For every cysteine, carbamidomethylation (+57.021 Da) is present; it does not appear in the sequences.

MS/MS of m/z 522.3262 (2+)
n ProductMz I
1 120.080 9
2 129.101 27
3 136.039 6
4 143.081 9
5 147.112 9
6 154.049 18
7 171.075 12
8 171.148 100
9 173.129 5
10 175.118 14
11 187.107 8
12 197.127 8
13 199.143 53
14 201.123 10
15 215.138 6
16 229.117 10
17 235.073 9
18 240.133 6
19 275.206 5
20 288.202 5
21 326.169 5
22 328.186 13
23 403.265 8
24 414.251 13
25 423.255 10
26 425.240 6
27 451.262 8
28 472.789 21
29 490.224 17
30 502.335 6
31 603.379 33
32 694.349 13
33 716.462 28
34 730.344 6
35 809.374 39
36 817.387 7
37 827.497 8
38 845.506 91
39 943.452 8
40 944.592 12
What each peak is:
129.101  y1-H2O
147.112  y1
171.148  a2
173.129  internal TV-CO
197.127  internal IT-H2O
199.143  b2
201.123  internal TV
215.138  internal IT
229.117  internal VE
275.206  y2
328.186  b3
403.265  y3
414.251  y7-H2O(2+)
423.255  y7(2+)
472.789  y8(2+)
502.335  y4
603.379  y5
716.462  y6
827.497  y7-H2O
845.506  y7
Best candidate: VVEITVQKK (almost certain)
Modifications: none
Elemental formula: C47H86N12O14
Precursor error: -0.8 ppm
Matched intensity: 68%
Backbone bonds with an ion: 8 of 8
Protein: Co-chaperone protein daf-41 (daf-41, Q23280)
Residues: 72-80
Organism: Caenorhabditis elegans
Neutral mass: 1042.638 Da

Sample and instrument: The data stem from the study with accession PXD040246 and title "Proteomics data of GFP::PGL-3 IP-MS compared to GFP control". Sample from Caenorhabditis elegans. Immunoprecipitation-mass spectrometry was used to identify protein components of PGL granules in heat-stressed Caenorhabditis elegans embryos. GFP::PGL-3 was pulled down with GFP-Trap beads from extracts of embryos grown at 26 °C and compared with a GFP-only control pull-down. The sample: material: embryos; treatment: heat stress (26 °C); extract: GFP-Trap immunoprecipitation. Digestion protease: trypsin. Tandem mass spectra were obtained on Orbitrap Exploris 480 by means of HCD fragmentation.